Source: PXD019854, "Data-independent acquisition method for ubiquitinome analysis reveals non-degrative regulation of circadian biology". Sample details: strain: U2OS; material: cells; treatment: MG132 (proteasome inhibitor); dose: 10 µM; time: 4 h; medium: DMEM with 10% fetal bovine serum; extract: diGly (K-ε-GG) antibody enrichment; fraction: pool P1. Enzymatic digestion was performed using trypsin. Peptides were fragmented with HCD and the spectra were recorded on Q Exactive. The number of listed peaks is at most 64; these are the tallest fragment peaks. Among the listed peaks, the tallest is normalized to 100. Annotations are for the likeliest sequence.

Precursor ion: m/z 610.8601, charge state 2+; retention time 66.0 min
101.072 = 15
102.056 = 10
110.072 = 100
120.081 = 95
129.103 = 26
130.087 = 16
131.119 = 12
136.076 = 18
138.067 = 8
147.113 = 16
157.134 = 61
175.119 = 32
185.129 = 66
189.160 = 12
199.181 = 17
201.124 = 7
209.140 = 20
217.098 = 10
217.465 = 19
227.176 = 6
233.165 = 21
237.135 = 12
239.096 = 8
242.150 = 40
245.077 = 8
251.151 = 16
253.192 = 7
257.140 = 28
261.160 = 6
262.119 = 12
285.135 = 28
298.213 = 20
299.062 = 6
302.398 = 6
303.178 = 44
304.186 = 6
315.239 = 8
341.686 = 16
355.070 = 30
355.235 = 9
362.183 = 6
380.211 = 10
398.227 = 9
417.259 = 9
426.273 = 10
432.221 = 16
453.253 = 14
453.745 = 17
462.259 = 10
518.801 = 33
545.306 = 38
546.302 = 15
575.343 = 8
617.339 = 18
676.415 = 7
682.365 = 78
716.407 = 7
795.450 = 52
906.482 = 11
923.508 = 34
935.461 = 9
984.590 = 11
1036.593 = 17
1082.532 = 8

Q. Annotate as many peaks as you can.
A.
101.072  immonium Q
102.056  immonium E
110.072  immonium H
157.134  a2
175.119  y1
185.129  b2
199.181  int(LL-CO)
227.176  int(LL)
242.150  int(LQ)
251.151  int(LH)
298.213  b3
303.178  y2
341.686  y5 2+
355.235  int(LLQ)
398.227  y6 2+
426.273  b4
432.221  y3
453.253  y7-H2O 2+
453.745  y7-NH3 2+
462.259  y7 2+
518.801  y8 2+
545.306  y4
575.343  y9 2+
676.415  b6
682.365  y5
795.450  y6
906.482  y7-NH3
923.508  y7
1036.593  y8

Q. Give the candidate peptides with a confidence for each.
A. ALLQLHLEQR
Match confidence: confident, 99%

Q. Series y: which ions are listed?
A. y1, y2, y3, y4, y5, y6, y7, y8 and y9.

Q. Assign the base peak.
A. m/z 110.072 is due to immonium H, that is, the immonium ion of histidine.

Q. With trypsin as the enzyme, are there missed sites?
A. Missed cleavages: none.